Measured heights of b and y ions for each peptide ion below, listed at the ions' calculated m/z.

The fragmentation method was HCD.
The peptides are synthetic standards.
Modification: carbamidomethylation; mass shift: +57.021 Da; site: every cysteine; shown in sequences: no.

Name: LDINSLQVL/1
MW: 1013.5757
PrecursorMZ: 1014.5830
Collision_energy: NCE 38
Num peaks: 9
132.102 20 y1
229.118 100 b2
231.170 4 y2
342.202 45 b3
359.229 4 y3
456.245 21 b4
543.277 40 b5
656.361 7 b6
784.420 2 b7

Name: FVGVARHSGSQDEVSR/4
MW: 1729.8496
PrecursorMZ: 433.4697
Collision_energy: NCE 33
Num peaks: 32
175.119 39 y1
181.113 3 y3++
247.144 26 b2
262.151 95 y2
285.493 1 b8+++
304.166 11 b3
361.219 100 y3
376.197 6 b11+++
414.539 1 b12+++
427.735 3 b8++
456.246 5 b9++
490.262 41 y4
490.576 1 b14+++
495.578 6 y14+++
499.762 8 b10++
528.601 1 y15+++
563.791 5 b11++
605.289 30 y5
621.305 23 b12++
629.300 2 y11++
630.372 3 b6
664.819 8 y12++
685.826 4 b13++
733.348 3 y6
735.360 3 b14++
742.864 4 y14++
820.380 1 y7
854.463 1 b8
877.401 2 y8
911.485 1 b9
964.433 1 y9
998.517 2 b10

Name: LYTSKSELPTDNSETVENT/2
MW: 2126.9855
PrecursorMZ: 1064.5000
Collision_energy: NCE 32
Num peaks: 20
120.066 6 y1
234.108 17 y2
277.155 20 b2
363.151 16 y3
378.202 10 b3
462.219 3 y4
465.234 2 b4
593.329 11 b5
680.361 10 b6
718.849 6 b13++
809.404 48 b7
833.894 2 b15++
922.488 100 b8
1019.541 3 b9
1120.589 7 b10
1206.512 26 y11
1235.615 10 b11
1319.596 3 y12
1349.658 6 b12
1565.733 5 b14

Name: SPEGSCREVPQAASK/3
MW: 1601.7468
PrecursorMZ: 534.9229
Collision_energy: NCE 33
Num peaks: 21
147.113 14 y1
185.092 33 b2
234.145 18 y2
301.169 10 y6++
305.182 8 y3
314.135 10 b3
371.156 2 b4
376.219 7 y4
452.185 9 b8++
501.719 10 b9++
573.290 6 y10++
601.330 38 y6
614.275 5 b11++
616.806 9 y11++
645.317 82 y12++
649.793 3 b12++
685.312 4 b13++
709.838 100 y13++
758.365 19 y14++
903.362 4 b8
1002.431 3 b9

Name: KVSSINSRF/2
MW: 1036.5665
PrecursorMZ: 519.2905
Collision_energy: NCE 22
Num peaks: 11
166.086 3 y1
228.171 17 b2
315.203 3 b3
436.751 7 b8++
455.243 4 y8++
515.319 8 b5
523.262 21 y4
636.346 8 y5
723.378 13 y6
810.410 100 y7
909.479 60 y8

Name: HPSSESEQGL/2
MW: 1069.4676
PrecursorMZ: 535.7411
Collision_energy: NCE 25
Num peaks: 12
132.102 30 y1
189.123 91 y2
235.119 8 b2
317.182 22 y3
377.654 8 b7++
441.683 16 b8++
470.194 41 b9++
538.226 15 b5
625.258 12 b6
754.300 54 b7
882.359 100 b8
939.380 44 b9

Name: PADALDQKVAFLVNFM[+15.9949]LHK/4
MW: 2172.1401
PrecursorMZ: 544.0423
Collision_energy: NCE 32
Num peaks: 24
147.113 22 y1
169.097 26 b2
284.124 58 b3
284.172 38 y2
346.183 15 y5++
355.161 46 b4
397.256 15 y3
403.205 23 y6++
452.739 18 y7++
468.245 41 b5
469.751 12 b9++
505.269 35 b10++
544.291 97 y4
578.803 23 b11++
583.272 46 b6
618.334 17 y10++
635.346 22 b12++
691.360 46 y5
711.331 18 b7
805.403 100 y6
904.471 39 y7
1009.531 11 b10
1017.555 14 y8
1156.600 13 b11